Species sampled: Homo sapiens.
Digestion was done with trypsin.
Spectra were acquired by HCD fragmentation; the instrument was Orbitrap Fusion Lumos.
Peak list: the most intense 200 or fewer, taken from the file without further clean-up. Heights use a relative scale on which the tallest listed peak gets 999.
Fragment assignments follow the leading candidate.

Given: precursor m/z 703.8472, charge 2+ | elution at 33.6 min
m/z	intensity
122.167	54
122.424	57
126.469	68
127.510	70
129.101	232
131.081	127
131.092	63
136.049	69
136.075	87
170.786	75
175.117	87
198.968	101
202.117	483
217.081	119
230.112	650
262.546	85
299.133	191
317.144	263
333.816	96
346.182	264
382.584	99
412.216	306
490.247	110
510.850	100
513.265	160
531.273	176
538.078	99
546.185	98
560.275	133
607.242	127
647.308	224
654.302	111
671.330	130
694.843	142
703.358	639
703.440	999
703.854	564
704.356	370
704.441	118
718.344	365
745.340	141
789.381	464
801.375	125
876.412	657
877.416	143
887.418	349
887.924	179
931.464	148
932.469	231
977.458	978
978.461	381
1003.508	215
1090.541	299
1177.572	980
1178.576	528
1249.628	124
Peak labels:
131.081 a1
175.117 y1
202.117 a2
230.112 b2
299.133 b3-18
317.144 b3
346.182 y3
412.216 b4-18
513.265 b5-18
531.273 b5
560.275 y5
647.308 y6
671.330 b7-18
694.843 prec-18^2
718.344 y7
789.381 y8
876.412 y9
877.416 y9 13C
977.458 y10
978.461 y10 13C
1090.541 y11
1177.572 y12
1178.576 y12 13C
Candidate sequences:
1) [+57.0215]-TASLTSAASVDGNR, about even